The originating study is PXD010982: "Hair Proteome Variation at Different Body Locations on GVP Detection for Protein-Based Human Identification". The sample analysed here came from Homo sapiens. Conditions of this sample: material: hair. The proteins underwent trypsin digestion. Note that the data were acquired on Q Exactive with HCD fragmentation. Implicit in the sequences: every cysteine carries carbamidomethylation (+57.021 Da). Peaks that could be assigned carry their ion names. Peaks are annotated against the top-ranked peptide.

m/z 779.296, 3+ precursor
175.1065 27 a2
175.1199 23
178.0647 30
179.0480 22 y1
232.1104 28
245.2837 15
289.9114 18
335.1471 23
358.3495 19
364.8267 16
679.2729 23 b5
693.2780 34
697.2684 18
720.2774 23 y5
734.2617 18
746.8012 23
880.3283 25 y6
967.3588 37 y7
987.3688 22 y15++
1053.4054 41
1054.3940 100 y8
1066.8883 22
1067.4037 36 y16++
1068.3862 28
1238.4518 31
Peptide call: TTCCRPSCCVSSCCRPQC
Match confidence: strong, 90%
Alternative assignments: none close
PTMs: only the fixed ones
Chemical formula: C84H142N32O32S7
Calculated monoisotopic mass: 2334.8513 Da
Explained intensity: 45%
Backbone bonds with an ion: 8 of 17
Order not shown by the fragments: C4-R5, P6-V10, C14-Q17